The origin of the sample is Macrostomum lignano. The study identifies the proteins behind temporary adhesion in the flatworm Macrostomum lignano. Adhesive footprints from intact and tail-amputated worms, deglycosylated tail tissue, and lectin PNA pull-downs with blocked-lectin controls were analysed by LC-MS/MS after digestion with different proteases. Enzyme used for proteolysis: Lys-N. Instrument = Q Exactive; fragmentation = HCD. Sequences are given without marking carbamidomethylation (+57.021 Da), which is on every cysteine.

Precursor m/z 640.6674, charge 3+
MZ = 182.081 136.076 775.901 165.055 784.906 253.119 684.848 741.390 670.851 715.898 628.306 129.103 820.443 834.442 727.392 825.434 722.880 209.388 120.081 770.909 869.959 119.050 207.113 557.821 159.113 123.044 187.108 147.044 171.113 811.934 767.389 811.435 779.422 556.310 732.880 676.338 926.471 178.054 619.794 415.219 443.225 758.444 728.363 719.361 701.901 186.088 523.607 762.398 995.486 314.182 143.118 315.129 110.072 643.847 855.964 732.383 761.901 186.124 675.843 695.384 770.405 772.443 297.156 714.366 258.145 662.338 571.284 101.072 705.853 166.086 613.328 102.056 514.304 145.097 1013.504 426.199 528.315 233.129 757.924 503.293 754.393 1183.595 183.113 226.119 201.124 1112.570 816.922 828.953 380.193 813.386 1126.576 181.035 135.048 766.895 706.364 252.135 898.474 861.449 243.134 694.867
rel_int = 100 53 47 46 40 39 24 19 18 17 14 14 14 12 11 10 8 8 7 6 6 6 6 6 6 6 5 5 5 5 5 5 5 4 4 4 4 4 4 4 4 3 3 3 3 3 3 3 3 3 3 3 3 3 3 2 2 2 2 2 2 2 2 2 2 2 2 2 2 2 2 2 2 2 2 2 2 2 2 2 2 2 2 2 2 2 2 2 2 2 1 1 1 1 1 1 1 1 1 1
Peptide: KGQELGNEERNLLSVAY (99%)
Mods: none
Elemental formula: C82H134N24O29
Theoretical neutral mass: 1918.9749 Da
Error: +2.9 ppm
Bonds covered: 12 of 16
Observed mass: 1918.980 Da
Labelled peaks: {"101.072": "immonium Q", "102.056": "immonium E", "136.076": "immonium Y", "143.118": "internal LG-28", "159.113": "internal SV-28", "171.113": "internal LG", "182.081": "y1", "183.113": "internal LS-18", "186.088": "internal GQ", "186.124": "b2", "187.108": "internal SV", "201.124": "internal LS", "243.134": "internal EL", "253.119": "y2", "258.145": "internal SVA", "297.156": "b3-17", "314.182": "b3", "315.129": "internal GQE", "426.199": "b4-17", "443.225": "b4", "528.315": "a5", "556.310": "b5", "571.284": "b10^2+", "613.328": "b6", "619.794": "b11-17^2+", "628.306": "b11^2+", "675.843": "b12-18^2+", "676.338": "b12-17^2+", "684.848": "b12^2+", "732.383": "b13-18^2+", "732.880": "b13-17^2+", "741.390": "b13^2+", "762.398": "y7-17", "775.901": "b14-18^2+", "784.906": "b14^2+", "825.434": "b15-18^2+", "834.442": "b15^2+", "861.449": "b16-17^2+", "869.959": "b16^2+"}